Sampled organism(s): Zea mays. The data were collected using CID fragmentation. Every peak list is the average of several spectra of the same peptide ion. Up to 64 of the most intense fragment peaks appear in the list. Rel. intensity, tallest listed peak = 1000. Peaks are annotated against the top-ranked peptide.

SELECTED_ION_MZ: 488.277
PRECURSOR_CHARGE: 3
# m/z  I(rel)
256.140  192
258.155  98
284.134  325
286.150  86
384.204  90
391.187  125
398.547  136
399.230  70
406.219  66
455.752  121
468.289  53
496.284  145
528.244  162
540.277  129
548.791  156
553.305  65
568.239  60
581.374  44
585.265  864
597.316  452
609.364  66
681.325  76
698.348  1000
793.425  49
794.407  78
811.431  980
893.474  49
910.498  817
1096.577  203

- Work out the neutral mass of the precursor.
  It is 1461.809 Da, since (m/z − 1.00728) × 3 gives that value.

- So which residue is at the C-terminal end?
  Arginine, i.e. R.

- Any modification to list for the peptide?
  None to report.

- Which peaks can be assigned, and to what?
  y3 +SER 391.187, y4 +H 528.244, y5 +G 585.265, y6 +L 698.348, y7 +I 811.431, y7++ 406.219, y8 +V 910.498, y8++ 455.752, y9 +W 1096.577, y9++ 548.791, y10++ +P 597.316, y10+++ 398.547, b5 553.305, y2-H2O 286.150, y5-NH3 568.239, y5-H2O++ 284.134, y6-NH3 681.325, y7-H2O 793.425, y7-NH3 794.407, y8-NH3 893.474, y9-NH3++ 540.277, internal WVI 399.230, internal PWVI 496.284, internal PWVIL 609.364

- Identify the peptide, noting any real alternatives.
  1. LGVPWVILGHSER	very high